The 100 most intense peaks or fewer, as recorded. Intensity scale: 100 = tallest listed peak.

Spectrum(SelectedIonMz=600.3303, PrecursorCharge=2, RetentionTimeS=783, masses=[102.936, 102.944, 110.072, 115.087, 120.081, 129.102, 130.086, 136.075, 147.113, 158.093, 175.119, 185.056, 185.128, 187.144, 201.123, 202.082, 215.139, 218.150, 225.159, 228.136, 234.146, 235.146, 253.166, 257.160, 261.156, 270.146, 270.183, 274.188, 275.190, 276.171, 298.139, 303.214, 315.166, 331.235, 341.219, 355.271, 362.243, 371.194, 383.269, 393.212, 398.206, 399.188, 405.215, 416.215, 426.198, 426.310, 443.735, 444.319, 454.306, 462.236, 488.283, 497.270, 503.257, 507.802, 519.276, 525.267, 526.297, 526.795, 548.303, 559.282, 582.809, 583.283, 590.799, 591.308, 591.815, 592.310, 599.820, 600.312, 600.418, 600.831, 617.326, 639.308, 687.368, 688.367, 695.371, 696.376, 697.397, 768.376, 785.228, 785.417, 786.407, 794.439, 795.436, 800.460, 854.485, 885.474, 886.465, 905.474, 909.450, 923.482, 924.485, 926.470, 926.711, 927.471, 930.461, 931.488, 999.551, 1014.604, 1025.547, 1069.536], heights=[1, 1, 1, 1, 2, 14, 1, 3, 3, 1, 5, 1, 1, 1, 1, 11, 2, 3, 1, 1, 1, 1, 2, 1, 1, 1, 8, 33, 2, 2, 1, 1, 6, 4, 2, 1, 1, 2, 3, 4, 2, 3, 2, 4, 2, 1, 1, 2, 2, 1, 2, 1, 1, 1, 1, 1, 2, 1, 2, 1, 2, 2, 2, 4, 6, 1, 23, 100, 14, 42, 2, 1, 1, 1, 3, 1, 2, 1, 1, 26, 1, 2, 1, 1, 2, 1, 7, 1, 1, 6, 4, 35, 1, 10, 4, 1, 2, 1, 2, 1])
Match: IRGLQENDVR 90%
Modifications: none; Elemental formula: C49H86N18O17; Error: +3.5 ppm; Share of listed intensity explained: 23%; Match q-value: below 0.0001; Protein match: Nucleotide modification associated domain-containing protein (Celly_2321, F0RGF0); Taxon: Cellulophaga lytica; Measured neutral mass: 1198.646 Da; Order taken from the database: I1-R2, G3-E6, N7-D8
Fragment assignments:
158.093	y1-NH3
175.119	y1
253.166	b2-NH3
257.160	y2-NH3
274.188	y2
275.190	y2 isotope
276.171	b5-NH3++
371.194	int. LQE
503.257	y4
591.815	p-NH3++
697.397	b6
909.450	b8-NH3
926.470	b8
927.471	b8 isotope
930.461	y8
1025.547	b9
1069.536	y9-NH3

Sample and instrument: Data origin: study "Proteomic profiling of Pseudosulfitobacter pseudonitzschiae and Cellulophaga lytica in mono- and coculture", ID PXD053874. The study covers Cellulophaga lytica and Pseudosulfitobacter pseudonitzschiae. Experimental condition: material: cells from agar colonies; medium: RMAR agar (1.2% agar). The enzyme used for digestion was trypsin. Fragment spectra were generated by HCD and measured on Orbitrap Exploris 480.